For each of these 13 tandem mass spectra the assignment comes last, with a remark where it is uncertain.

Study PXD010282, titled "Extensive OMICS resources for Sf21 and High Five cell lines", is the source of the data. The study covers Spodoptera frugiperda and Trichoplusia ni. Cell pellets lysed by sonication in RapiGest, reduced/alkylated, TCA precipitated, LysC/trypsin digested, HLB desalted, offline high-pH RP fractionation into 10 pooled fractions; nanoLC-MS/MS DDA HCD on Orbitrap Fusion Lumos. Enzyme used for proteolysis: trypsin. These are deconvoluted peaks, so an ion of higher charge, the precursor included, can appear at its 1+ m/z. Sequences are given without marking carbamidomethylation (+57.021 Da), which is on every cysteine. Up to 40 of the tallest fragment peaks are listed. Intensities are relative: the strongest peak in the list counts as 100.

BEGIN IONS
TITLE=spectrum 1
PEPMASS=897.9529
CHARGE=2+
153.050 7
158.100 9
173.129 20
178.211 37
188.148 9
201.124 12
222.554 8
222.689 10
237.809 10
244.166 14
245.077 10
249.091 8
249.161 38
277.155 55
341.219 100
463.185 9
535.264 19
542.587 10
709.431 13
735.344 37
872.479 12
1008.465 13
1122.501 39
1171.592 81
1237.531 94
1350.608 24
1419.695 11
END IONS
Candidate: LYVTM[Oxidation]PSDYPSLAPPK (prob. 0.90)
Precursor mass error: +0.2 ppm
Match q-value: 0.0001
From protein: Protein IMPACT-like (LOC113499157, A0A7E5W4Y7)
Protein positions: 47-62
Stretches of unproven order: L1-Y2, T4-M5, P6-D8, P10-A13, P15-K16
Fragment matches:
  173.13 int VT-28
  201.12 int VT
  244.17 y2
  249.09 int TM[Oxidation]
  249.16 a2
  277.16 b2
  341.22 y3
  463.19 int PSDY
  709.43 y7
  872.48 y8
  1171.59 y11
  1419.70 y13

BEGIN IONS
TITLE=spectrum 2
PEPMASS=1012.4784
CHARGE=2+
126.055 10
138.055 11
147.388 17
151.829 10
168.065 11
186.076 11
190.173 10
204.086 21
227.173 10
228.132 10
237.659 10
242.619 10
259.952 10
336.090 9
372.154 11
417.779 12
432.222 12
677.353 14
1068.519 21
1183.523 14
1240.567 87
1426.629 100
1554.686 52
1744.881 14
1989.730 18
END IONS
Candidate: ILNEGAWGDSYHEYTLR (prob. 0.90)
Precursor mass error: -0.6 ppm
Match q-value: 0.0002
From protein: Uncharacterized protein LOC113498223 (LOC113498223, A0A7E5W0X5)
Protein positions: 1439-1455
Stretches of unproven order: N3-E4, G5-A6, S10-R17
Fragment matches:
  227.17 b2
  228.13 int LN
  1068.52 y8
  1183.52 y9
  1240.57 y10
  1426.63 y11
  1554.69 y13

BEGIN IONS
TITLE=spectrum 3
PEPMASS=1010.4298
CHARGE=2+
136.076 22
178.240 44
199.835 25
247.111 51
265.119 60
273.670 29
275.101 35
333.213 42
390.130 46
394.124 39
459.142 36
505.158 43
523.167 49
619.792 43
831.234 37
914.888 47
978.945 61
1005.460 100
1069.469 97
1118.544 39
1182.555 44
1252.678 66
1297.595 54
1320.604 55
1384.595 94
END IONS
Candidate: EYDDLSDLNSM[Oxidation]QMESVK (prob. 0.50); or EYDDLSDLNSMQM[Oxidation]ESVK (prob. 0.40)
The fragments leave the site open.
From protein: Membrane-associated progesterone receptor component 2-like (LOC113507081, A0A7E5WY09)
Protein positions: 130-146
Fragment matches, taking the likeliest candidate:
  136.08 Imm-Y
  265.12 a2
  275.10 b2-18
  333.21 y3
  390.13 b3-18
  394.12 int YDD
  505.16 b4-18
  523.17 b4
  1069.47 y9
  1182.56 y10
  1297.60 y11
  1320.60 y12-64
  1384.60 y12

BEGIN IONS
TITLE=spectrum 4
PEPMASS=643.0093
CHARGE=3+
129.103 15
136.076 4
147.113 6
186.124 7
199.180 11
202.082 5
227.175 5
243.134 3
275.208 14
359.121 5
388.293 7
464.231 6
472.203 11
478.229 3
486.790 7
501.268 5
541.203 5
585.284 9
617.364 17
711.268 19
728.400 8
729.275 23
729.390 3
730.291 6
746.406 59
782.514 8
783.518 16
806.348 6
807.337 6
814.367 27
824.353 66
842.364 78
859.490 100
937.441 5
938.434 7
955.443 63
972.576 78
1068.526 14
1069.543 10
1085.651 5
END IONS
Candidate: SNSHDTSLILLENDIKK (prob. 0.99)
Precursor mass error: +0.1 ppm
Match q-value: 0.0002
Stretches of unproven order: S1-N2, S3-D5, T6-S7, N13-D14
Fragment matches:
  129.10 y1-18
  147.11 y1
  199.18 int LI-28
  202.08 b2
  227.18 int LI
  243.13 int LE
  275.21 y2
  359.12 int END
  388.29 y3
  472.20 int LEND
  478.23 b9^2+
  486.79 y8^2+
  541.20 b5
  617.36 y5
  711.27 b7-18
  728.40 y6-18
  729.28 b7
  746.41 y6
  814.37 a8
  824.35 b8-18
  842.36 b8
  859.49 y7
  937.44 b9-18
  938.43 b9-17
  955.44 b9
  972.58 y8
  1068.53 b10
  1085.65 y9

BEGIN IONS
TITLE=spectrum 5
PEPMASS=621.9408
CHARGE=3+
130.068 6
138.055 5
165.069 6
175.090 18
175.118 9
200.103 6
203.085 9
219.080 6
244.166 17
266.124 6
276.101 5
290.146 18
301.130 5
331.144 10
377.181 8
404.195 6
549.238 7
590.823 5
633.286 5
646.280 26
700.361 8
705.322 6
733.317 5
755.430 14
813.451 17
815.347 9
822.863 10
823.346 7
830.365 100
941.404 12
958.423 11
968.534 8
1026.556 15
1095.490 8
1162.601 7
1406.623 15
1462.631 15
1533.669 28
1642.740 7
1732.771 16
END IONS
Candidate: MAQAGFYHQPSPSGDDR (prob. 0.99)
Precursor mass error: -0.0 ppm
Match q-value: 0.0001
Stretches of unproven order: G5-Y7, P12-D15
Fragment matches:
  175.09 a2
  175.12 y1
  200.10 int AQ
  203.09 b2
  266.12 int HQ
  290.15 y2
  301.13 int YH
  331.14 b3
  404.20 int QAGF
  646.28 y6
  733.32 y7
  822.86 y15-17^2+
  830.37 y8
  941.40 y9-17
  958.42 y9
  1095.49 y10
  1462.63 y13
  1533.67 y14
  1732.77 y16

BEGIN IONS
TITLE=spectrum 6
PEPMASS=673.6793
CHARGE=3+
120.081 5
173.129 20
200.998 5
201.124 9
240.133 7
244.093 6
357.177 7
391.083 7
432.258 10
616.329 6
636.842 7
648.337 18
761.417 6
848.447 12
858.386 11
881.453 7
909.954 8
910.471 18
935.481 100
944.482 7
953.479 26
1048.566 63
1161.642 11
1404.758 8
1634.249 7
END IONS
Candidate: LSGDELDQLLSSLTDEKR (prob. 0.99)
Precursor mass error: -0.4 ppm
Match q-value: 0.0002
Stretches of unproven order: D4-L6, D7-Q8, T14-D15, E16-R18
Fragment matches:
  173.13 a2
  201.12 b2
  240.13 b3-18
  244.09 int DQ
  357.18 int LDQ
  432.26 y3
  636.84 y11-17^2+
  648.34 y5
  761.42 y6
  848.45 y7
  858.39 b8
  881.45 y15^2+
  909.95 y16^2+
  935.48 y8
  944.48 y17-18^2+
  953.48 y17^2+
  1048.57 y9
  1161.64 y10
  1404.76 y12

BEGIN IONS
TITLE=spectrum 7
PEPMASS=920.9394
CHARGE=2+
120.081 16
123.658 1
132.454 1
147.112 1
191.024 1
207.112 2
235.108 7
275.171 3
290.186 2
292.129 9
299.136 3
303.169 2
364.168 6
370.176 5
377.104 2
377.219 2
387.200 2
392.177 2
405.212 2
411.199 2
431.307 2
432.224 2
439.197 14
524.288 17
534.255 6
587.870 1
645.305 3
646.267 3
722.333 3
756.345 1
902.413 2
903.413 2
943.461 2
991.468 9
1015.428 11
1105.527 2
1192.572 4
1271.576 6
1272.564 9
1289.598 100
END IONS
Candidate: FSFGIPSNAPTSTSGDQK (prob. 0.99)
Precursor mass error: +0.2 ppm
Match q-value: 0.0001
From protein: E3 SUMO-protein ligase RanBP2-like (LOC113492734, A0A7E5VD10)
Protein positions: 1865-1882
Stretches of unproven order: F1-S2, F3-G4, P6-N8, A9-T11, S12-T13, S14-D16
Fragment matches:
  120.08 Imm-F
  147.11 y1
  207.11 a2
  235.11 b2
  275.17 y2
  292.13 int SFG
  299.14 int PSN
  364.17 b3-18
  405.21 int SFGI
  439.20 b4
  534.26 y5
  645.31 y13^2+
  722.33 y7
  902.41 y9-18
  903.41 y9-17
  991.47 y10
  1271.58 y13-18
  1272.56 y13-17
  1289.60 y13

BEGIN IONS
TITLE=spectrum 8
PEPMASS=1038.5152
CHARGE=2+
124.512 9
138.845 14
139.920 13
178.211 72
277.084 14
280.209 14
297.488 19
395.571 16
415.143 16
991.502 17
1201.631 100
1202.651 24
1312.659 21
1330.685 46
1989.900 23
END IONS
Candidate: TLSEESVEPLTEILGDSEK (prob. 0.60)
Fragment matches:
  991.50 y9
  1201.63 y11
  1312.66 y12-18
  1330.69 y12

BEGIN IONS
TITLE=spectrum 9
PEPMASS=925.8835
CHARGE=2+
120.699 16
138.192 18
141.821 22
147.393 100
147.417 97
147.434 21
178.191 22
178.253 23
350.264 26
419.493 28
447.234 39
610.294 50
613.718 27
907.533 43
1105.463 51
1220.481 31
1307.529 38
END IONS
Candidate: LNDNSSDSNMYYSQGR (prob. 0.90)
Precursor mass error: -0.7 ppm
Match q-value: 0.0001
From protein: Mediator of RNA polymerase II transcription subunit 24 (LOC113499709, A0A7E5W610)
Protein positions: 853-868
Stretches of unproven order: L1-S5, S8-Y11, S13-R16
Fragment matches:
  447.23 y4
  610.29 y5
  1105.46 y9
  1220.48 y10
  1307.53 y11

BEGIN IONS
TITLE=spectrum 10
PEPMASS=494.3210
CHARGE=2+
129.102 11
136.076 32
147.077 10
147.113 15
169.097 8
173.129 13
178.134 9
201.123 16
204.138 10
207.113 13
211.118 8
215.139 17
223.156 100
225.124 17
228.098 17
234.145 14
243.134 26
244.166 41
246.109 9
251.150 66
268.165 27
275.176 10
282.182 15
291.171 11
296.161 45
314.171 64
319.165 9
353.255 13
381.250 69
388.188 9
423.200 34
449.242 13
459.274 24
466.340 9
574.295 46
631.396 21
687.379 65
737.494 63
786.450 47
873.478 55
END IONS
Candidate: HIPAVLIPK (prob. 0.98)
Precursor mass error: -0.2 ppm
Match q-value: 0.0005
From protein: Peroxisomal ATPase PEX1 (LOC113493089, A0A7E5VEH8)
Protein positions: 291-299
Stretches of unproven order: H1-I2, P3-L6
Fragment matches:
  129.10 y1-18
  147.11 y1
  223.16 a2
  244.17 y2
  251.15 b2
  268.17 int PAV
  282.18 int IPA
  381.25 int IPAV
  631.40 b6
  737.49 y7

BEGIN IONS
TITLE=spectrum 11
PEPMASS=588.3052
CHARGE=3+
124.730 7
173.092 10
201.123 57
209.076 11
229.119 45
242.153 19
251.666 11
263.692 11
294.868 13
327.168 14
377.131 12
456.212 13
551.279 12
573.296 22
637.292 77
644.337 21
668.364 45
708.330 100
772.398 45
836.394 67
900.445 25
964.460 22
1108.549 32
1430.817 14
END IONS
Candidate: VETAATLLQQASDM[Oxidation]LR (prob. 0.90)
Precursor mass error: +0.4 ppm
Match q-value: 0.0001
Stretches of unproven order: V1-E2, T3-T6, S12-R16
Fragment matches:
  173.09 int TA
  201.12 a2
  229.12 b2
  242.15 int LQ
  573.30 b6
  637.29 y5
  644.34 y6-64
  668.36 b7-18
  708.33 y6
  772.40 y7-64
  836.39 y7
  964.46 y8

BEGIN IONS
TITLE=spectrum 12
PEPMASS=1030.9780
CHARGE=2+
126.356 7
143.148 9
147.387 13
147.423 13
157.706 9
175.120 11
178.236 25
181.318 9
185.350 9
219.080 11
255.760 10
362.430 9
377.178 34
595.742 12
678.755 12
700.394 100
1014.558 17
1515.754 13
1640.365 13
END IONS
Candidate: DMNWDQEQWKPLISDR (prob. 0.90)
Precursor mass error: -0.4 ppm
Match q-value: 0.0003
Stretches of unproven order: D1-Q8, W9-K10, P11-I13, S14-D15
Fragment matches:
  175.12 y1
  219.08 a2
  377.18 y3
  700.39 y6
  1014.56 y8

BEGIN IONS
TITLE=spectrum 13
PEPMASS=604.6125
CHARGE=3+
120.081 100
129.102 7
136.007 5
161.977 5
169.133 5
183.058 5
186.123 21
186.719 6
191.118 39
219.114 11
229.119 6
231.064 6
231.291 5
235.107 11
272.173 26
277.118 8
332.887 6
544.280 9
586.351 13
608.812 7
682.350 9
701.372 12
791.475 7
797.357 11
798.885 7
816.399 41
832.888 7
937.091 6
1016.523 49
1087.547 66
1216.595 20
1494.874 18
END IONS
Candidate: FADDFEASLDDWKPR (prob. 0.99)
Precursor mass error: -0.3 ppm
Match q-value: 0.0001
Stretches of unproven order: D3-F5, S8-L9, W12-K13, P14-R15
Fragment matches:
  120.08 Imm-F
  191.12 a2
  219.11 b2
  229.12 int LD
  272.17 y2
  277.12 int FE
  544.28 y9^2+
  586.35 y4
  608.81 y10^2+
  701.37 y5
  797.36 y13^2+
  816.40 y6
  832.89 y14^2+
  1016.52 y8
  1087.55 y9
  1216.60 y10